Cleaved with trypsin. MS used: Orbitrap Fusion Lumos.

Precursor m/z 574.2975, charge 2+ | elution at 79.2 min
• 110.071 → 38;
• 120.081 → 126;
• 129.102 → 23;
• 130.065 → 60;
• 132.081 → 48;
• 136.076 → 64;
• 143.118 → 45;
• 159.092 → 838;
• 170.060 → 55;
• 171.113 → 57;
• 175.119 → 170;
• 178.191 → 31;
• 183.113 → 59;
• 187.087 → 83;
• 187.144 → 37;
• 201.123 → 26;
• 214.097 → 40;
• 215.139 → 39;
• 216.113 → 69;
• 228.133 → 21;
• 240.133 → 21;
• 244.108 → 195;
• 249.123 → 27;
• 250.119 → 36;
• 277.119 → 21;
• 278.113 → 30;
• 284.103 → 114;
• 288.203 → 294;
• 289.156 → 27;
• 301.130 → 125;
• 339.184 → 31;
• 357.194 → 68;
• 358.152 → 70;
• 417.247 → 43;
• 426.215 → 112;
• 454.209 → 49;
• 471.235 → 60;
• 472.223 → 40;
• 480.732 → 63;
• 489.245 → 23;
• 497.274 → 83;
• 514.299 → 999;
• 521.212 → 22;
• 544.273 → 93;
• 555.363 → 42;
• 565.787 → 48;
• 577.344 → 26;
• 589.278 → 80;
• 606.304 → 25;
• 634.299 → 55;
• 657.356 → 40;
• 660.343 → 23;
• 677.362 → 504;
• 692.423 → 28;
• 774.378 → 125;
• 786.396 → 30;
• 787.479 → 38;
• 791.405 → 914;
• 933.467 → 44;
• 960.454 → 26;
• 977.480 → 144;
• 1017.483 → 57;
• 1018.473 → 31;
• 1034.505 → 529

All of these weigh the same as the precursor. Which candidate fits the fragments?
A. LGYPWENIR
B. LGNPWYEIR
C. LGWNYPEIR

C; LGWNYPEIR.

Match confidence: 99%
Peak assignments: y1 (175.119); y2 (288.203); y3 (417.247); y4 (514.299); y5 (677.362); y5++ (339.184); y6 (791.405); y7 (977.480); y7++ (489.245); y8 (1034.505); b2 (171.113); b3 (357.194); b4 (471.235); b5 (634.299); y4-NH3 (497.274); y6-NH3 (774.378); y7-NH3 (960.454); y7-NH3++ (480.732); y8-NH3 (1017.483); b4-NH3 (454.209); a2 (143.118); a5 (606.304); prec-NH3++ (565.787); internal GW-CO (216.113); internal GW (244.108); internal NY-CO (250.119); internal NY (278.113); internal WN (301.130); internal GWN (358.152); internal GWNY (521.212); Imm-Y (136.076); Imm-W (159.092)